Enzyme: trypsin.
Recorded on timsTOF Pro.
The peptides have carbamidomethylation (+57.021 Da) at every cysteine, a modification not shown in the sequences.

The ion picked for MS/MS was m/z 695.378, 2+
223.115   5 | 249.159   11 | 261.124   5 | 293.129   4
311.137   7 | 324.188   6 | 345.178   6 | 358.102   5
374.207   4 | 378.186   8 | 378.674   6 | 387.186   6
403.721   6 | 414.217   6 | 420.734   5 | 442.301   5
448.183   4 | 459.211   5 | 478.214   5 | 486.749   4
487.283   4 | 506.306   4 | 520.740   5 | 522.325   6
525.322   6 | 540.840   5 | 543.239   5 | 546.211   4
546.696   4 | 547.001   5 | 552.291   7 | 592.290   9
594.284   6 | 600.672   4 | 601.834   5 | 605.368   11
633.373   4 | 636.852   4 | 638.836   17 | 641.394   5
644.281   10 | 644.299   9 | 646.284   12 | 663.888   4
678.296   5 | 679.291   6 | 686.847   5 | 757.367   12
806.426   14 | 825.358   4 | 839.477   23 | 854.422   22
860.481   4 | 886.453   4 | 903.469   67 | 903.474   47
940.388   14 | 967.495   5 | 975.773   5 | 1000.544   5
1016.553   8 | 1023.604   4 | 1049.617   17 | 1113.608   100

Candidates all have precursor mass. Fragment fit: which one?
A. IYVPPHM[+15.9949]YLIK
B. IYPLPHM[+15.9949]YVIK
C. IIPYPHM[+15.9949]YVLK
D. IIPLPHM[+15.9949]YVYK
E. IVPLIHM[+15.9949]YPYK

Pick B, IYPLPHM[+15.9949]YVIK. Matching the b and y ions to the spectrum gives 3 for A, 9 for B, 6 for C, 1 for D and 1 for E.

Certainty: 99%
Explained peaks: 522.325 is y4, 806.426 is y6 +HM[+15.9949], 403.721 is y6++, 903.474 is y7 +P, 1016.553 is y8 +L, 1113.608 is y9 +P, 638.836 is y10++ +Y, 374.207 is b3 +IYP, 487.283 is b4 +L, 839.477 is y7-CH4SO, 886.453 is y7-NH3, 1049.617 is y9-CH4SO, 967.495 is b8-CH4SO, 249.159 is a2, 592.290 is int(PLPHM[+15.9949]), 644.281 is int(PHM[+15.9949]YV), 757.367 is int(PHM[+15.9949]YVI)